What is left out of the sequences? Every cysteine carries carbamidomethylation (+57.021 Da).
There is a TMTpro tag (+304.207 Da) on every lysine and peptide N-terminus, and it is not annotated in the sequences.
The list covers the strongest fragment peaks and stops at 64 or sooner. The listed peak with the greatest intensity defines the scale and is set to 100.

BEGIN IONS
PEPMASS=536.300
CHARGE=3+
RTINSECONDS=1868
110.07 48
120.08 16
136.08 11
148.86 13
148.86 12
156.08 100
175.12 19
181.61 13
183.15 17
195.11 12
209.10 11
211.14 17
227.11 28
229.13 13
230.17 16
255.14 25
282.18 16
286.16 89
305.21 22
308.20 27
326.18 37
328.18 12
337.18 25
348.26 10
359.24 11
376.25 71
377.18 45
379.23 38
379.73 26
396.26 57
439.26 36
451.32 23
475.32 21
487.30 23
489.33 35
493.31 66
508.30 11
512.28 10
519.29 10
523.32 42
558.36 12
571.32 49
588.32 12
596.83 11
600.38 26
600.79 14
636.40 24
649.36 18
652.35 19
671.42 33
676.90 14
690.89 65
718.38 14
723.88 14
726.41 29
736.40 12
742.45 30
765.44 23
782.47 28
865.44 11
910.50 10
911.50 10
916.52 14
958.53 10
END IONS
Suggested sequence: ALCSEAALQAIR (0.99)
Mods: only the fixed ones
Elemental formula: C62[13C]7H120N18[15N]2O21S
Monoisotopic mass: 1605.8833 Da
Taxon: Homo sapiens
Observed mass: 1605.878 Da
Termini: one end was not made by the enzyme
Stretches of unproven order: A10-I11
Marked peaks:
175.12 → y1
359.24 → y3
487.30 → y4
600.38 → y5
671.42 → y6
742.45 → y7
958.53 → y9
376.25 → b1
489.33 → b2
649.36 → b3
736.40 → b4
865.44 → b5
718.38 → b4-H2O
348.26 → a1
305.21 → cleaved tag

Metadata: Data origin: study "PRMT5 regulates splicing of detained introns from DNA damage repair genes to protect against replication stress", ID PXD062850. Organism: Homo sapiens. Recorded for this sample: material: Merkel cell carcinoma cells. Protease: trypsin. Fragment spectra were generated by HCD and measured on Orbitrap Eclipse.